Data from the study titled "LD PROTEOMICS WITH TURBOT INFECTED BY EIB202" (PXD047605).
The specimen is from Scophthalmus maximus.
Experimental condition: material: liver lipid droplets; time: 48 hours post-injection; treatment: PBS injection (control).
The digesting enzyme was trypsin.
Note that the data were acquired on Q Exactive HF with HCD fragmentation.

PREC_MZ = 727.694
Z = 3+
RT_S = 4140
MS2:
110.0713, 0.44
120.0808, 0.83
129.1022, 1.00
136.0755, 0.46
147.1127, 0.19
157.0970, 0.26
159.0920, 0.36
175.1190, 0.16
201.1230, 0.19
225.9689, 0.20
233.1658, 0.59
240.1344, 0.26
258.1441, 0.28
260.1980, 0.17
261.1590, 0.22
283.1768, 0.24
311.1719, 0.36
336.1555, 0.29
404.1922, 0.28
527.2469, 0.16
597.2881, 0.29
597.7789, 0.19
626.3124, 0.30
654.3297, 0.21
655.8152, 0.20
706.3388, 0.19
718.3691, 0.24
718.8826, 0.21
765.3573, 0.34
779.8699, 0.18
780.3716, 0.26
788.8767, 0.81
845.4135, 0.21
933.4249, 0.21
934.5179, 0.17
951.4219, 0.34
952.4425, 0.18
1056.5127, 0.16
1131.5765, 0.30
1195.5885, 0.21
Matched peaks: 110.0713 imm. H | 120.0808 imm. F | 129.1022 a2 | 136.0755 imm. Y | 157.0970 b2 | 159.0920 imm. W | 201.1230 int VT | 240.1344 b3-H2O | 258.1441 b3 | 283.1768 int PGK | 311.1719 b4-H2O | 336.1555 int TAY | 404.1922 y3 | 527.2469 int PGKDE | 626.3124 int PGKDEV | 765.3573 y6 | 779.8699 y13-H2O²⁺ | 780.3716 y13-NH3²⁺ | 788.8767 y13²⁺ | 845.4135 y14²⁺ | 933.4249 y7-H2O | 951.4219 y7 | 1131.5765 b11
Interpretation: GVTAYLPGKDEVWFDVHTF, 90%
Mods: none
Elemental formula: C104H145N23O29
Calculated mass: 2180.0579 Da
Explained intensity: 69%
Backbone bonds with an ion: 8 of 18
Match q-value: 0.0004
Residues whose order the peaks leave open: G1-V2, A4-Y5, P7-E11, F14-V16, H17-F19